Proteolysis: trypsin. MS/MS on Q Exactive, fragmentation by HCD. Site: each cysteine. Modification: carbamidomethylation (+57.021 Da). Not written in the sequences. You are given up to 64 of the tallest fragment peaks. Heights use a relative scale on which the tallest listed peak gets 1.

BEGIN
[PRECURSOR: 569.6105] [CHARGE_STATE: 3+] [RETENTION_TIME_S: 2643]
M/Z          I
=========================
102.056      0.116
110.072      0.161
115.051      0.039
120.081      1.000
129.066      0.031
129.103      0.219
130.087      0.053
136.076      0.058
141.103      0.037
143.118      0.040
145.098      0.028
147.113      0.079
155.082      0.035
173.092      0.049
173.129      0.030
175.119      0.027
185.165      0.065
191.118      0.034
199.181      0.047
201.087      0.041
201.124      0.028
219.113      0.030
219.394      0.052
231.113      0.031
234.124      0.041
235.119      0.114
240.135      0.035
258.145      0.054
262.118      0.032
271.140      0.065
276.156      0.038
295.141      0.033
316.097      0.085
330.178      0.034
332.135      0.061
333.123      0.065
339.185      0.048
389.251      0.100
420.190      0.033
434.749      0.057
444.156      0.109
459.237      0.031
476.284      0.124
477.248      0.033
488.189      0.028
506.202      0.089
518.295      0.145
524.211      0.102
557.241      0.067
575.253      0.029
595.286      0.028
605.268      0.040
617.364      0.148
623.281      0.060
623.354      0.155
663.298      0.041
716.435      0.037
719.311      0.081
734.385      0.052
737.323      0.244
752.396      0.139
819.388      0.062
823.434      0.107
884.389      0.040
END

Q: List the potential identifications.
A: HPDSSVNFAEFSK[GG]K
Reliability: firm, 99%

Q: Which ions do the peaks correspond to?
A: 120.081 immonium F; 737.323 b7; 129.103 y1-H2O; 110.072 immonium H; 623.354 y4; 752.396 y5; 476.284 y3; 102.056 immonium E; 235.119 b2; 823.434 y6; 524.211 b5; 389.251 y2; 506.202 b5-H2O; 719.311 b7-H2O; 147.113 y1; 332.135 b3-H2O; 623.281 b6; 130.087 y1-NH3; 734.385 y5-H2O; 173.092 internal AE-CO; 201.087 internal AE; 234.124 internal NF-CO; 605.268 b6-H2O; 884.389 b8; 330.178 internal SK[GG]; 191.118 internal FA-CO; 477.248 internal FSK[GG]; 262.118 internal NF; 459.237 internal FSK[GG]-H2O; 219.113 internal FA; 595.286 a6

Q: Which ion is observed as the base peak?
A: m/z 120.081: immonium F, the immonium ion of phenylalanine.

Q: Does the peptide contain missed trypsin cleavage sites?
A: No missed sites.

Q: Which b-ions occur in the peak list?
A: b2, b5, b6, b7 and b8.